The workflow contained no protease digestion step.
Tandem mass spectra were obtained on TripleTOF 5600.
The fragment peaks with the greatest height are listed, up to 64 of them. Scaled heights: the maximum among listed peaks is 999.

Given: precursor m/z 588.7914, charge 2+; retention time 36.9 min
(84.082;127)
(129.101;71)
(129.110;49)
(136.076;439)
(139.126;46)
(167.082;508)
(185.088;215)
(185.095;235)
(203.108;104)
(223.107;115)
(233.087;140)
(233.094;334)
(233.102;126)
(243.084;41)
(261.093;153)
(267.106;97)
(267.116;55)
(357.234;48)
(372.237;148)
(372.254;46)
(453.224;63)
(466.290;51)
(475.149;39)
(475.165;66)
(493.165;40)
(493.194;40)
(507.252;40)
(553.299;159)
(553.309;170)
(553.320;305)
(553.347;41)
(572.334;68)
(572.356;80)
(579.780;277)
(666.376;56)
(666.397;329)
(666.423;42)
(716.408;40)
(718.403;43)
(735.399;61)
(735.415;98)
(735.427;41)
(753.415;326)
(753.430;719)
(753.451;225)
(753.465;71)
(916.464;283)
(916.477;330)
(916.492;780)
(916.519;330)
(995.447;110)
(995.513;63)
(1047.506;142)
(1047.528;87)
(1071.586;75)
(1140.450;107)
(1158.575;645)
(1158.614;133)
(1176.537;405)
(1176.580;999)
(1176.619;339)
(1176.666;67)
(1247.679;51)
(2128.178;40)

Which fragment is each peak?
553.309  y4
666.397  y5 +I
753.430  y6 +S
916.492  y7 +Y
1047.528  y8 +M
261.093  b2 +EM
995.513  b8
735.415  y6-H2O
243.084  b2-H2O
233.094  a2
579.780  parent-H2O^2+
1176.580  parent
372.237  internal SRK
84.082  imm K-NH3
136.076  imm Y

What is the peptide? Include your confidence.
{"EMYSISRKY": "99%"}